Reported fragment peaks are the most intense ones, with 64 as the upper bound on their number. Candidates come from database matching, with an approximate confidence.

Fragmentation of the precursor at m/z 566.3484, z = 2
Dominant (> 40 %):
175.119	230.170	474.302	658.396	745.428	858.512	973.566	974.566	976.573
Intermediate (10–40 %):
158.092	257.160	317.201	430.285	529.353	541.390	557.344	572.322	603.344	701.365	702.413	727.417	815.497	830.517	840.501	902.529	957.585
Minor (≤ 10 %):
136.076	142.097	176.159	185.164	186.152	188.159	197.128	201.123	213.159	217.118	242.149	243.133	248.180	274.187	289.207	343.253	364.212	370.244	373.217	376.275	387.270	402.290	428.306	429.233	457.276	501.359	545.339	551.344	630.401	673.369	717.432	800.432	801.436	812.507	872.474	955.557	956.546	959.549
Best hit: (tmt)-SLVESLVR [confident]
PTMs: a TMT 6/10/11-plex tag on the N-terminus
Calculated mass: 1130.6862 Da
Precursor error: -3.5 ppm
Intensity explained: 63%
Cleavages seen: 7 of 7
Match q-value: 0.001
Measured neutral mass: 1130.682 Da
Order not shown by the fragments: none
Peak assignments: 158.092 -> y1-NH3 | 175.119 -> y1 | 185.164 -> internal LV-CO | 201.123 -> internal SL | 213.159 -> internal LV | 230.170 -> whole tag | 257.160 -> y2-NH3 | 274.187 -> y2 | 289.207 -> a1 | 317.201 -> b1 | 370.244 -> y3-NH3 | 387.270 -> y3 | 402.290 -> a2 | 429.233 -> internal LVES | 430.285 -> b2 | 457.276 -> y4-NH3 | 474.302 -> y4 | 501.359 -> a3 | 529.353 -> b3 | 557.344 -> precursor-H2O++ | 603.344 -> y5 | 630.401 -> a4 | 658.396 -> b4 | 702.413 -> y6 | 717.432 -> a5 | 727.417 -> b5-H2O | 745.428 -> b5 | 815.497 -> y7 | 830.517 -> a6 | 840.501 -> b6-H2O | 858.512 -> b6 | 957.585 -> b7

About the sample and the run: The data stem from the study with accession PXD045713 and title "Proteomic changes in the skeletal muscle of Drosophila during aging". In terms of species, the sample is from Drosophila melanogaster. Conditions of this sample: run type: fraction series; strain: w1118; material: thorax (skeletal muscle), male; mixed conditions: age 1 week and 8 weeks; fraction: 3. Digestion of the proteins employed trypsin. Instrument: Orbitrap Fusion, HCD.